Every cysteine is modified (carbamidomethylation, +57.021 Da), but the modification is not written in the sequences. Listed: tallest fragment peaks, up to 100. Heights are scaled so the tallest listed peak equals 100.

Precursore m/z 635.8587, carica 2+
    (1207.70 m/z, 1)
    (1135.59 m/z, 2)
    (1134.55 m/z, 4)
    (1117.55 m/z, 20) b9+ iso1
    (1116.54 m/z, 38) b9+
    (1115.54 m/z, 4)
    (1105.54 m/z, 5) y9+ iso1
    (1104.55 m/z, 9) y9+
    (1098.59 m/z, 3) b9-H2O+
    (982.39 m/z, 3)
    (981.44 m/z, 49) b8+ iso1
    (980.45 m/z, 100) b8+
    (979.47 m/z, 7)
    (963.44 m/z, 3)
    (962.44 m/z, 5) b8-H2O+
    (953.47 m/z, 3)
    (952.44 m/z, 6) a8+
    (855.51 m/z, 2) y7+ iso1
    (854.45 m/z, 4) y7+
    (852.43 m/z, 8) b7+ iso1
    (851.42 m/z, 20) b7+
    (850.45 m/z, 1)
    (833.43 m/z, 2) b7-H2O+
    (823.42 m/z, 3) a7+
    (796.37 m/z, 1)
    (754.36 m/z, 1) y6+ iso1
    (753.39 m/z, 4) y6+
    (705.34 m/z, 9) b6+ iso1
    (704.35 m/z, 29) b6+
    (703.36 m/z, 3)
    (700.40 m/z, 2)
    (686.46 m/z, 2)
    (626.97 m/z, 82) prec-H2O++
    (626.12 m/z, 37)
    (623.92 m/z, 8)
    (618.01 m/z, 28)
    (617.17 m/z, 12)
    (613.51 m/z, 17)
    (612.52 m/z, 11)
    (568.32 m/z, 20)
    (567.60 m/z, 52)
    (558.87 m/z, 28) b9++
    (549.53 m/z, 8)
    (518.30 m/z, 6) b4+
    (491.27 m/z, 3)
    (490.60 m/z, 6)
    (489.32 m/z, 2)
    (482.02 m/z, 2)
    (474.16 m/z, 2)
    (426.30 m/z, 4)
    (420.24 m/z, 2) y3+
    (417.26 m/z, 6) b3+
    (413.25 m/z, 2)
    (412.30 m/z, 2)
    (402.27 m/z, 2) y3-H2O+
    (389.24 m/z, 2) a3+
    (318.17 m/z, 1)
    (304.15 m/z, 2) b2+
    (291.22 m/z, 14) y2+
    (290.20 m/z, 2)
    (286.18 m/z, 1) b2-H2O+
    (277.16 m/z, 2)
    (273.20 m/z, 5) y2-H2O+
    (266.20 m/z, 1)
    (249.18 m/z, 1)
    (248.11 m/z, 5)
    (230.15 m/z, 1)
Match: R[Label:13C(6)15N(4)]HLTGEFEK[Label:13C(6)15N(2)]K[Label:13C(6)15N(2)] - secure
Modified residues: a heavy SILAC label on R1, a heavy SILAC label on K9 and a heavy SILAC label on K10 | Elemental formula: C37[13C]18H89N9[15N]8O16 | Precursor mass error: -0.9 ppm | Cleavages seen: 8 of 9 | Protein: GTP-binding nuclear protein Ran (RAN, P62826) | Observed mass: 1269.703 Da | Order taken from the database: G5-E6

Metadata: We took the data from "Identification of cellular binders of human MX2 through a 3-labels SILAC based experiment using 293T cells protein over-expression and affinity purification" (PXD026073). Sample origin: Homo sapiens. Digestion of the proteins employed trypsin. MS/MS acquired on LTQ Orbitrap Velos. Fragment masses are of low resolution, good to about 0.5 m/z.